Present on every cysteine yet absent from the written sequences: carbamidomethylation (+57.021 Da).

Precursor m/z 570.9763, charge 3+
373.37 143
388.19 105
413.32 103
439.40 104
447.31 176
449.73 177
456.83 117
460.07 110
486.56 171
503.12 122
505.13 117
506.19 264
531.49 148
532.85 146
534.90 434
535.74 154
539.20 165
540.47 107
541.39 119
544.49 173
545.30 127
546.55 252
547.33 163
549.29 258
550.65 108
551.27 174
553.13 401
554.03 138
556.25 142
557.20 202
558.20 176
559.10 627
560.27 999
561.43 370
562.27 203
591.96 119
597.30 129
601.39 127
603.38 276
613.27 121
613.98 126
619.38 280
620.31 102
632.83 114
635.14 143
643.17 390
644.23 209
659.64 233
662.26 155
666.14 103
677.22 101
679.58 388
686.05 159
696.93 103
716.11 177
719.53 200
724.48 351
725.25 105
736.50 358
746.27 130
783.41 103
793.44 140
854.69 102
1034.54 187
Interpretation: VYSGVLSSGDSVLNSVK
Certainty: 50%
Also possible: VYSGVLSSGDSVINSVK (confidence 50%)
Leucine and isoleucine cannot be told apart here.
Precursor neutral mass: 1709.907 Da
Marked peaks (best match): 447.31 is y4 | 460.07 is y9++ | 506.19 is b5 | 560.27 is y5 | 561.43 is y5 isotope | 601.39 is b6-H2O | 603.38 is y12++ | 619.38 is b6 | 620.31 is b6 isotope | 632.83 is b13++ | 659.64 is y6 | 724.48 is b15-H2O++ or y15++ | 746.27 is y7 | 793.44 is b8

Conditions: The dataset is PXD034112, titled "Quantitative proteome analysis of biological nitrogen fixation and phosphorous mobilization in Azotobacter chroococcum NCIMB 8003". Recorded for this sample: organism: Azotobacter chroococcum; strain: NCIMB 8003; material: cells. The digest was prepared with trypsin. Acquisition: CID on Orbitrap Fusion. Expect fragment mass errors of up to 0.5 m/z.